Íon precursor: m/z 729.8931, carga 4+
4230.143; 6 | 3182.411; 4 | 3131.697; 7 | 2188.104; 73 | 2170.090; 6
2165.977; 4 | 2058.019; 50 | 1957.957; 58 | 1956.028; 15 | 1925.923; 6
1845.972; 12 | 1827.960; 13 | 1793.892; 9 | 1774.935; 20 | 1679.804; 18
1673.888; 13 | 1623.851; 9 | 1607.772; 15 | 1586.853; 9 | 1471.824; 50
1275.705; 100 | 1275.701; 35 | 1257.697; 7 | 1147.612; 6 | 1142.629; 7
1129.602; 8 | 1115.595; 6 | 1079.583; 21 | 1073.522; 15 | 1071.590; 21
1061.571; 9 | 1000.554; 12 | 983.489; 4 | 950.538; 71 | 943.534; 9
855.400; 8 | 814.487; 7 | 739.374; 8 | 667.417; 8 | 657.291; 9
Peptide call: KPQVTIFEGAATSDPVPVEPYTNSLKK [highly likely]
Modifications: none
Molecular formula: C132H210N32O42
Theoretical neutral mass: 2915.5280 Da
Bond coverage: 12 of 26
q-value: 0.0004
Residues the ladder does not order: K1-I6, P15-V16, P17-V18, P20-K27
Ions assigned:
4230.143; 6 "?" | 3182.411; 4 "?" | 3131.697; 7 "?" | 2188.104; 73 "?" | 2170.090; 6 "?"
2165.977; 4 "?" | 2058.019; 50 "?" | 1957.957; 58 "?" | 1956.028; 15 "y19-H2O" | 1925.923; 6 "?"
1845.972; 12 "y17" | 1827.960; 13 "y17-H2O" | 1793.892; 9 "?" | 1774.935; 20 "y16" | 1679.804; 18 "?"
1673.888; 13 "y15" | 1623.851; 9 "b16-H2O" | 1607.772; 15 "?" | 1586.853; 9 "y14" | 1471.824; 50 "y13"
1275.705; 100 "?" | 1275.701; 35 "y11" | 1257.697; 7 "y11-H2O" | 1147.612; 6 "?" | 1142.629; 7 "b11"
1129.602; 8 "?" | 1115.595; 6 "?" | 1079.583; 21 "y9" | 1073.522; 15 "?" | 1071.590; 21 "b10"
1061.571; 9 "y9-H2O" | 1000.554; 12 "b9" | 983.489; 4 "?" | 950.538; 71 "y8" | 943.534; 9 "b8"
855.400; 8 "?" | 814.487; 7 "b7" | 739.374; 8 "?" | 667.417; 8 "b6" | 657.291; 9 "?"

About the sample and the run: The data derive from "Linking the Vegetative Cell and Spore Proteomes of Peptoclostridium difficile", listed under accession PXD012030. Organism of origin: Clostridioides difficile 630. Experimental condition: strain: 630; method: 15N metabolic labelling; ZIC-HILIC fractionation; nanoLC FT-ICR MS/MS. The enzyme used for digestion was trypsin.